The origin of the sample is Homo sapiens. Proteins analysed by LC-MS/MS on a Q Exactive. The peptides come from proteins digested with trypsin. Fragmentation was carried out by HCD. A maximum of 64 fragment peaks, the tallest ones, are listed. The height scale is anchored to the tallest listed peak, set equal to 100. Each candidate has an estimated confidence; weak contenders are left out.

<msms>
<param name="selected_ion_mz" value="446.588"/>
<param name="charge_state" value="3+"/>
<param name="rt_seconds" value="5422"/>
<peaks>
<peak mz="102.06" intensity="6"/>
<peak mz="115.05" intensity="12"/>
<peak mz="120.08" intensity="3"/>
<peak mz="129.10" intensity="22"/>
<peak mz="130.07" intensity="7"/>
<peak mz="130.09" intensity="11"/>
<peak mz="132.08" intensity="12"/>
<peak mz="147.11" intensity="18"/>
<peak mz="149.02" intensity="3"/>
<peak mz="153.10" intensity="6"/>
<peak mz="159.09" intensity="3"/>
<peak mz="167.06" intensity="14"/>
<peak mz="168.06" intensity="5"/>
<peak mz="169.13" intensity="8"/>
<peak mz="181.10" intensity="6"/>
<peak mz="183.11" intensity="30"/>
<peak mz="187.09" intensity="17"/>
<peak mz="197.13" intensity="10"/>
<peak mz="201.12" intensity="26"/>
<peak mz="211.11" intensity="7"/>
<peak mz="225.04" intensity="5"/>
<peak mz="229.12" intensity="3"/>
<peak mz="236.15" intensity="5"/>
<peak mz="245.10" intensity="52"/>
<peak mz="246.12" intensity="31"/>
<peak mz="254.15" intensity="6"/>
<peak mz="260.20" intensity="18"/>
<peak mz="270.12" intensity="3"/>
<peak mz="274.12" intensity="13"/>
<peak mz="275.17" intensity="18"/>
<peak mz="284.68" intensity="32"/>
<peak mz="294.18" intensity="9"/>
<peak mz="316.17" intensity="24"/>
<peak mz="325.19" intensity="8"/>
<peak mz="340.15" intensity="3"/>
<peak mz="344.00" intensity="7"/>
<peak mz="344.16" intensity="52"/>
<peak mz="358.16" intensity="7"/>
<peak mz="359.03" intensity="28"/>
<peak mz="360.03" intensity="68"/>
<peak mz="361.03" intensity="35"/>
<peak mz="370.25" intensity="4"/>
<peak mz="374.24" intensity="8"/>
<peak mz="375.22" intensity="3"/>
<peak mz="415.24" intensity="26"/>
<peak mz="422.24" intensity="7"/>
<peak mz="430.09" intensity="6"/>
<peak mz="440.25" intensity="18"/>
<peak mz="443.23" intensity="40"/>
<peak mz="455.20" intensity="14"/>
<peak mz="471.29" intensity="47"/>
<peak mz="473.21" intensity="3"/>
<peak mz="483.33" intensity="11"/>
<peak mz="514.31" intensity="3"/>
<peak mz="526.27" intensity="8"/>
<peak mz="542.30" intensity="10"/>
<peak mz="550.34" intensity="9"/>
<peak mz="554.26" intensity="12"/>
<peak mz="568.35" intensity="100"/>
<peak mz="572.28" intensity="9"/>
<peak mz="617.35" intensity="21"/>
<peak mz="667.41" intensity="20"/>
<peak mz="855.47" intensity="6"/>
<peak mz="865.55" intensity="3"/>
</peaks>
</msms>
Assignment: EVPM(ox)VVVPPVGAK, 0.99
Elemental formula: C61H104N14O17S
Calculated monoisotopic mass: 1336.7425 Da
Taxon: Homo sapiens
Measured neutral mass: 1336.742 Da
Order not shown by the fragments: E1-V2, P3-M4, G11-A12
Fragment ions: y(1) at 147.11, y(3) at 275.17, y(4) at 374.24, y(5) at 471.29, y(5)^2 at 236.15, y(6) at 568.35, y(6)^2 at 284.68, y(7) at 667.41, y(9) at 865.55, b(2) at 229.12, b(4) at 473.21, b(5) at 572.28, y(1)-H2O at 129.10, y(1)-NH3 at 130.09, b(2)-H2O at 211.11, b(4)-H2O at 455.20, b(5)-H2O at 554.26, a(1) at 102.06, a(2) at 201.12, internal PVG at 254.15, internal VPP at 294.18, internal PVGA at 325.19, internal VPM(ox) at 344.16, internal PPVGA at 422.24, internal VPM(ox)V at 443.23, internal PM(ox)VVV at 542.30